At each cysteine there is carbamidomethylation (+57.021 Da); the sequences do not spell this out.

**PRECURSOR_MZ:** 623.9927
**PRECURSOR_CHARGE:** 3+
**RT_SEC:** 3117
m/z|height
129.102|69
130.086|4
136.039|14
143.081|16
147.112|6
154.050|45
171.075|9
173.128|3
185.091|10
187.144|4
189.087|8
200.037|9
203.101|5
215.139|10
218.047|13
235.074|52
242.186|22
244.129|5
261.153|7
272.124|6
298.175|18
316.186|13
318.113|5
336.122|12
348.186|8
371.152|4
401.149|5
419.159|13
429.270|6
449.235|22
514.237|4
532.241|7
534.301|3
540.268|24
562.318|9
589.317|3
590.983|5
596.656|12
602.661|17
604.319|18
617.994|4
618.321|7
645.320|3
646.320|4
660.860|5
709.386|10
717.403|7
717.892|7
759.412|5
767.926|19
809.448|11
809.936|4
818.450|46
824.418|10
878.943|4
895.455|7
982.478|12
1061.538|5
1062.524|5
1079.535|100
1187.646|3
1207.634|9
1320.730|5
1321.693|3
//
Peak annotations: y1-H2O (129.102) | y1-NH3 (130.086) | y1 (147.112) | b2-CH4SO (171.075) | internal-PS (185.091) | internal-TI-CO (187.144) | internal-TS (189.087) | internal-TT (203.101) | internal-TI (215.139) | b2 (235.074) | internal-LK (242.186) | y2-NH3 (244.129) | y2 (261.153) | b3-CH4SO (272.124) | internal-TTI-H2O (298.175) | internal-TTI (316.186) | b3-H2O (318.113) | b3 (336.122) | y3 (348.186) | b4-H2O (419.159) | internal-TTIL (429.270) | y4 (449.235) | b5-H2O (532.241) | y10^2 (540.268) | y5 (562.318) | prec-CH4SO^3 (602.661) | y11^2 (604.319) | prec-H2O^3 (617.994) | prec-NH3^3 (618.321) | b6-H2O (645.320) | b12-NH3^2 (646.320) | y12^2 (660.860) | y6 (709.386) | y13^2 (717.403) | y14-NH3^2 (759.412) | y14^2 (767.926) | y15-H2O^2 (809.448) | y15-NH3^2 (809.936) | y15^2 (818.450) | y7 (824.418) | y8 (895.455) | y9 (982.478) | y10 (1079.535) | y11 (1207.634)
Candidate: SM(+15.99)TTILKPSADFLTSNK 0.99
Modifications: oxidation on M2
Elemental formula: C81H136N20O28S
Calculated mass: 1868.9554 Da
Error: +0.5 ppm
Intensity explained: 79%
Protein: Dedicator of cytokinesis protein 9 (DOCK9, Q9BZ29)
Species: Homo sapiens
Observed mass: 1868.956 Da
Stretches of unproven order: S1-M2

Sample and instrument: The sample material stems from Homo sapiens. Proteins were subjected to digestion with trypsin. Method used for fragmentation: HCD.